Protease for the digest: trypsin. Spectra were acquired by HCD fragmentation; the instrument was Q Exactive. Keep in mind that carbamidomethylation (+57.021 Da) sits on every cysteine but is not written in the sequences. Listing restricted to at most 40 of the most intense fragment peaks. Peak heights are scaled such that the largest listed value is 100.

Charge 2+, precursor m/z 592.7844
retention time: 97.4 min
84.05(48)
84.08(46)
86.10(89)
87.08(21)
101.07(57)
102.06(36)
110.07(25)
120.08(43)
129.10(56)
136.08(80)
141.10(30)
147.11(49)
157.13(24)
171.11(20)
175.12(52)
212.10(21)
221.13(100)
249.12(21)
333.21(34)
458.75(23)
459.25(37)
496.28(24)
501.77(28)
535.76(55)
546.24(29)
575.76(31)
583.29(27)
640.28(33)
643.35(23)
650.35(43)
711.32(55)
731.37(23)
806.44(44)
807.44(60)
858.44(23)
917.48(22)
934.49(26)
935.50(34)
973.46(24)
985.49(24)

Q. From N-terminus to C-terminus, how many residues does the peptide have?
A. Residues: 10.

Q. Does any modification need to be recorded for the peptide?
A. No, none to report.

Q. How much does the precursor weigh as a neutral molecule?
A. Applying (m/z − 1.00728) × 2 yields 1183.554 Da.

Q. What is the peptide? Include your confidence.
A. NPDNTFYSVK (99%)

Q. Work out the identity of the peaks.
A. 147.11 = y1 | 333.21 = y3 | 496.28 = y4 | 643.35 = y5 | 858.44 = y7 | 973.46 = y8 | 535.76 = y9(2+) | 212.10 = b2 | 129.10 = y1-H2O | 84.08 = K-NH3 immonium | 120.08 = F immonium | 136.08 = Y immonium

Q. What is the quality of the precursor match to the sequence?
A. Computed m/z 592.7828, giving +2.8 ppm error.

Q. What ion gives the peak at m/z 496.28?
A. You are looking at y4 at m/z 496.28, which corresponds to the last 4 residues (YSVK), charge 1+.

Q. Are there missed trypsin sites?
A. No.